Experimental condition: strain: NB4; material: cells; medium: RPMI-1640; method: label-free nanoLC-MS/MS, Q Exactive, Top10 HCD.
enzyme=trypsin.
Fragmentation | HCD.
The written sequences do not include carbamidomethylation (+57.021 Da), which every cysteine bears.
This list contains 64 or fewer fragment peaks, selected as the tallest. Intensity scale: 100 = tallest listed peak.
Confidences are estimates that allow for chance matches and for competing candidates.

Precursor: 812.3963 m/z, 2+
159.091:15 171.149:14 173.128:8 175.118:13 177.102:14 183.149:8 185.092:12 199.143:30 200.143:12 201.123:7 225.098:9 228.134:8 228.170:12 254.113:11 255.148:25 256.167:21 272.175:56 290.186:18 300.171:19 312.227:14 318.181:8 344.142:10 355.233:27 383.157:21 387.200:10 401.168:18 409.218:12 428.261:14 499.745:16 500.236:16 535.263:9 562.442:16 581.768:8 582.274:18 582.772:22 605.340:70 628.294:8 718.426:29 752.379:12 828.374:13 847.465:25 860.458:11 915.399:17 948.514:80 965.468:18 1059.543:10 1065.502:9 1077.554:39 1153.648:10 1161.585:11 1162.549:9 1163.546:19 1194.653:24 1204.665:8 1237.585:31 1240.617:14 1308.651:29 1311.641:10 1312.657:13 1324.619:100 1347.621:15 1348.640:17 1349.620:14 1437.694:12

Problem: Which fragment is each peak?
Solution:
ion	m/z
y1	175.12
y3	409.22
y5	605.34
y6	718.43
y7	847.47
y8	948.51
y9	1077.55
y10	1237.59
y11	1324.62
y12	1437.69
b2	300.17
b3	387.20
y9-H2O	1059.54
a2	272.18
int LS-CO	173.13
int LS	201.12
immonium W	159.09

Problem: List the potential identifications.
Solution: WLSCETQ[Deamidated]LPVSFR (0.99)

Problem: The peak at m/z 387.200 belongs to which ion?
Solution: m/z 387.200 represents b3, namely the first 3 residues (WLS), charge 1+.

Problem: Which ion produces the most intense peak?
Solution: Peak m/z 1324.619 -> y11: the last 11 residues (SCETQLPVSFR), charge 1+.

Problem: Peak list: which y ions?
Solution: y1, y3, y5, y6, y7, y8, y9, y10, y11 and y12.

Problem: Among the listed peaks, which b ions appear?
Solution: b2 and b3.